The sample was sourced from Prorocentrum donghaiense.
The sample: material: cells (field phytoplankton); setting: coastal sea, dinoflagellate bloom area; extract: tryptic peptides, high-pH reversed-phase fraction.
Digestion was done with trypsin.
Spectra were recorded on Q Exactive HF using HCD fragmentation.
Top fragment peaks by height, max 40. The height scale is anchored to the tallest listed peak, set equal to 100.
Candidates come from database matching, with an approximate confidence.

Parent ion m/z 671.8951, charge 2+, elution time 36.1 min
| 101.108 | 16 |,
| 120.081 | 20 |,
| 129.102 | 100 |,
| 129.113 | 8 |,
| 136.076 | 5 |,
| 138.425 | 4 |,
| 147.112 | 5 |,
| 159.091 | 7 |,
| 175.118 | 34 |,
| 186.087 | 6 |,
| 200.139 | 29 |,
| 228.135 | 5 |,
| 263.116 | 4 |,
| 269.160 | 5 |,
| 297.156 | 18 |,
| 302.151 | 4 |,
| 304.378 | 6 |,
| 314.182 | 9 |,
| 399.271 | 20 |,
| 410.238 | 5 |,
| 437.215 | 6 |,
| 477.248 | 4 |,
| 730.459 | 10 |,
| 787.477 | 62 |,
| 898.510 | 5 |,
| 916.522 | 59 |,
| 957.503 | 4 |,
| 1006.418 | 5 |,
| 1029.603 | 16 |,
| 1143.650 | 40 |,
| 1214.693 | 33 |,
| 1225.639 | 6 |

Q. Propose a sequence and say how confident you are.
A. KANIEGPVFLVR
Confidence in the match: 99%

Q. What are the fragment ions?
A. 175.118: y1, 730.459: y6, 787.477: y7, 916.522: y8, 1029.603: y9, 1143.650: y10, 1214.693: y11, 200.139: b2, 314.182: b3, 898.510: y8-H2O, 297.156: b3-NH3, 410.238: b4-NH3, 101.108: a1, 186.087: AN internal, 228.135: NI internal, 120.081: immonium F, 129.113: immonium R

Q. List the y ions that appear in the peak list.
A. y1, y6, y7, y8, y9, y10 and y11.

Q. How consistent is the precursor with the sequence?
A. The theoretical m/z is 671.8957, which gives an error of -0.9 ppm.

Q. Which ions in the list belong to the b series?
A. b2 and b3.

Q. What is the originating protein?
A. WH1 domain-containing protein (PCOR1329_LOCUS14994, A0ABN9QX16, Prorocentrum cordatum), residues 96 to 107.